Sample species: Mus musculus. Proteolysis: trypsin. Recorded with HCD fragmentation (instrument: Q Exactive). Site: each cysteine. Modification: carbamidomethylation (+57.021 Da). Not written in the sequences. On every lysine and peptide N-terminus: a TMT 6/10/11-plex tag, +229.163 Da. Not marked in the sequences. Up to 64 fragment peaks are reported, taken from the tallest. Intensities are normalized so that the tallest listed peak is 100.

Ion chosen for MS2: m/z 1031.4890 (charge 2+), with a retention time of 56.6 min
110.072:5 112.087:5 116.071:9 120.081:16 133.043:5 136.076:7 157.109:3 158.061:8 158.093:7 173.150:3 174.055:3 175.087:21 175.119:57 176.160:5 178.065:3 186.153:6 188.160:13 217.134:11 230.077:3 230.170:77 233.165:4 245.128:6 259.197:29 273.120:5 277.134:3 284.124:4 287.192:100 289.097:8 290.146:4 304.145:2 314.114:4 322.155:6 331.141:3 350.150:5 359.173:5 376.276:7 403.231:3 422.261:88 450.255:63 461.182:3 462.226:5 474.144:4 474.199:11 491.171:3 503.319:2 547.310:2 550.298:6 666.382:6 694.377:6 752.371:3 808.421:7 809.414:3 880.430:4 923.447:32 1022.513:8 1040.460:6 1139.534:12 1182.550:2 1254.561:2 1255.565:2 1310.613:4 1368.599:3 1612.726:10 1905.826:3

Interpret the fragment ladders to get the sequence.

At charge 2+, a precursor m/z of 1031.4890 gives a neutral mass of 2060.963 Da.

From a start of water plus a proton (19.018), the y ions read from the C-terminal end:
y1 175.119: +156.101 = R
y2 290.146: +115.027 = D
y3 403.231: +113.085 = L/I
y4 550.298: +147.067 = F
y ion 752.371: +202.073 = maybe A + M, or D + S; order not shown
y ion 880.430: +128.059 = Q
y ion 1040.460: +160.030 = C(+57.02)
y ion 1139.534: +99.074 = V
y ion 1254.561: +115.027 = D
y ion 1368.599: +114.038 = N
y ion 1612.726: +244.127 = maybe F + P, or L/I + M; order not shown
Beyond the last y ion, up to the whole peptide (MH+): 449.24 = maybe G + Y, after taking off the terminal +229.16; order not shown

b series, read from the N-terminus, beginning at a proton (1.007):
b1 287.192: +286.185 = G with the terminal +229.16
b2 450.255: +163.063 = Y
b3 547.310: +97.055 = P
b4 694.377: +147.067 = F
b5 808.421: +114.044 = N
b6 923.447: +115.026 = D
b7 1022.513: +99.066 = V
b8 1182.550: +160.037 = C(+57.02)
b9 1310.613: +128.063 = Q

Sequence with mass gaps: GYPFNDVCQ[202.073]FLDR. Mass does not tell L from I, so L stands for either.

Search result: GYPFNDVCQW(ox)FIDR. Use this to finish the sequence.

- W(ox): calculated 202.074, observed 202.073
Total: 2060.962 Da calculated, 2060.963 Da from the precursor.

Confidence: 0.90
Identified fragments: immonium R-NH3 = 112.087, immonium F = 120.081, immonium C(cam) = 133.043, immonium Y = 136.076, y1-H2O = 157.109, y1-NH3 = 158.093, y1 = 175.119, int PF-CO = 217.134, int ND = 230.077, cleaved tag = 230.170, int PF = 245.128, a1 = 259.197, y2-NH3 = 273.120, b1 = 287.192, int CQ = 289.097, y2 = 290.146, int W(ox)F-CO = 322.155, int QW(ox) = 331.141, int W(ox)F = 350.150, int PFN = 359.173, y3 = 403.231, a2 = 422.261, b2 = 450.255, int PFND = 474.199, int CQW(ox) = 491.171, b3 = 547.310, y4 = 550.298, a4 = 666.382, b4 = 694.377, y5 = 752.371, b5 = 808.421, y6 = 880.430, b6 = 923.447, b7 = 1022.513, y7 = 1040.460, y8 = 1139.534, b8 = 1182.550, y9 = 1254.561, y9 M+1 = 1255.565, b9 = 1310.613, y10 = 1368.599, y12 = 1612.726